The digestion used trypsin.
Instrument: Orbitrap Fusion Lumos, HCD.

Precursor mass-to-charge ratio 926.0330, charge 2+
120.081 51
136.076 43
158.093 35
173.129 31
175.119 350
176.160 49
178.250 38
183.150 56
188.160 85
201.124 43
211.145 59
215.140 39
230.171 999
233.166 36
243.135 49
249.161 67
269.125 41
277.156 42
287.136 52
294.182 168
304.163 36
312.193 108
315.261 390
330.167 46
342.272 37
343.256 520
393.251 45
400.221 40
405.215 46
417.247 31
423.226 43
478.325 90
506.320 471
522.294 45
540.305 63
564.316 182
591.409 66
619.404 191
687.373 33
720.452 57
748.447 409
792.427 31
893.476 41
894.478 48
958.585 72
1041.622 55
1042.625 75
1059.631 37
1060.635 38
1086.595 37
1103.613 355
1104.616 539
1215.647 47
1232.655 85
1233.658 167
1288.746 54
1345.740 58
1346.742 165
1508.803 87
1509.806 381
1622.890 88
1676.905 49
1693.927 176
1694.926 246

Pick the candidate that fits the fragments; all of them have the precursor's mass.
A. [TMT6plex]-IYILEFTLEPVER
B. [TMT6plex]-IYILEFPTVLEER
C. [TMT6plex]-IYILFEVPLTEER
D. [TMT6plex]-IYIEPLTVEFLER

Answer: D
Series b and y, matched ions: 9 for A, 9 for B, 9 for C and 16 for D.

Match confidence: near certain, 99%
What each peak is: 175.119 (y1), 304.163 (y2), 417.247 (y3), 564.316 (y4), 792.427 (y6), 893.476 (y7), 1103.613 (y9), 1232.655 (y10), 1345.740 (y11), 1508.803 (y12), 343.256 (b1), 506.320 (b2), 619.404 (b3), 748.447 (b4), 958.585 (b6), 1059.631 (b7), 158.093 (y1-NH3), 287.136 (y2-NH3), 400.221 (y3-NH3), 1086.595 (y9-NH3), 1041.622 (b7-H2O), 315.261 (a1), 478.325 (a2), 591.409 (a3), 720.452 (a4), 173.129 (int. TV-CO), 183.150 (int. PL-CO), 201.124 (int. TV), 211.145 (int. PL), 215.140 (int. LT), 243.135 (int. IE), 249.161 (int. YI-CO), 277.156 (int. YI), 294.182 (int. PLT-H2O), 312.193 (int. PLT), 330.167 (int. TVE), 540.305 (int. PLTVE), 687.373 (int. PLTVEF), 120.081 (immonium F), 136.076 (immonium Y), 230.171 (tag ion), 1060.635 (b7 iso1)